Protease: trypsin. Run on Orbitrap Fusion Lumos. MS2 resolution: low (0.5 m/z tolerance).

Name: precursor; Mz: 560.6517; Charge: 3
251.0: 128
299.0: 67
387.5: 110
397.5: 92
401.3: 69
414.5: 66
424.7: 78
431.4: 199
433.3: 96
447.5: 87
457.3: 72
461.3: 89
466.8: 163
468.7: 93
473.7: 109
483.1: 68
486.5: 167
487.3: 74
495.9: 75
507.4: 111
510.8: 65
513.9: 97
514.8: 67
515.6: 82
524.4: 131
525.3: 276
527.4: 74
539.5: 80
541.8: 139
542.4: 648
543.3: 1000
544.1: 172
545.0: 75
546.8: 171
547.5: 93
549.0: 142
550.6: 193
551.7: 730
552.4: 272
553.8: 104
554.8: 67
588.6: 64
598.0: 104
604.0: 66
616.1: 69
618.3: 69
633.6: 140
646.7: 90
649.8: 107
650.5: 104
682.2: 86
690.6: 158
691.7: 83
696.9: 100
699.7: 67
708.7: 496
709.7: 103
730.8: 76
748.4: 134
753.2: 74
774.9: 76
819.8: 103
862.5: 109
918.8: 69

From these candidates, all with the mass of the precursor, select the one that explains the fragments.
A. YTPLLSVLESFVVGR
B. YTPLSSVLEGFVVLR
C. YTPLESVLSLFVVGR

Answer: B
Count the b and y ions that match: 5 for A, 9 for B and 4 for C.

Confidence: very strong
Fragment annotation:
- y3, 387.5
- b8²⁺, 431.4
- b4-H2O, 457.3
- y4, 486.5
- b9²⁺, 495.9
- b10-H2O²⁺, 515.6
- b10²⁺, 524.4
- b11²⁺, 598.0
- y5, 633.6
- y6, 690.6
- y6 isotope, 691.7
- b13²⁺, 696.9
- y13²⁺, 708.7